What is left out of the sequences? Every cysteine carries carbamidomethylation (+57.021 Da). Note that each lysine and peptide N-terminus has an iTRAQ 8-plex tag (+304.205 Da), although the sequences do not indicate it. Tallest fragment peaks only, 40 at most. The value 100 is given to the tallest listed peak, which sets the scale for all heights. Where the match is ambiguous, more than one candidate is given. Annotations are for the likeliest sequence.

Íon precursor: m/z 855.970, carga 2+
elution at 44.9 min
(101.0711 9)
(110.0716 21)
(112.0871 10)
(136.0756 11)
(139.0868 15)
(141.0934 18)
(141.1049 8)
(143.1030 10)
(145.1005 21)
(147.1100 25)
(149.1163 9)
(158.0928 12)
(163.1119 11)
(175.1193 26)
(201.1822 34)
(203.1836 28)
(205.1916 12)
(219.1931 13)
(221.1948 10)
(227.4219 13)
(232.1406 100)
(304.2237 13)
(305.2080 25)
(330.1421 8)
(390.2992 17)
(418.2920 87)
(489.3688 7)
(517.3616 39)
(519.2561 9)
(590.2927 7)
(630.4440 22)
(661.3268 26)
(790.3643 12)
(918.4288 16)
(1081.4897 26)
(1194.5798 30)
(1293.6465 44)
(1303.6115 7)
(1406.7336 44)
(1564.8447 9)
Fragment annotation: 101.0711 imm Q, 112.0871 imm R-NH3, 136.0756 imm Y, 158.0928 y_1-NH3, 175.1193 y_1, 232.1406 y_2, 330.1421 y_3-NH3, 390.2992 a_1, 418.2920 b_1, 489.3688 a_2, 517.3616 b_2, 519.2561 y_5, 590.2927 y_6, 630.4440 b_3, 661.3268 y_7, 790.3643 y_8, 918.4288 y_9, 1081.4897 y_10, 1194.5798 y_11, 1293.6465 y_12
Possible peptides:
1. LVLYQEAAATN(+0.98)GR (99%)
Elemental formula: C68[13C]7H123N20[15N]O24
Calculated monoisotopic mass: 1709.9255 Da
Intensity explained: 60%
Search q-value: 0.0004
Measured neutral mass: 1709.925 Da

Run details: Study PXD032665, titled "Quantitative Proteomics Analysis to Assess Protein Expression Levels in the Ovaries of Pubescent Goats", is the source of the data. The sample was prepared from Capra hircus. Proteolytic enzyme: trypsin. Data were collected on Q Exactive HF.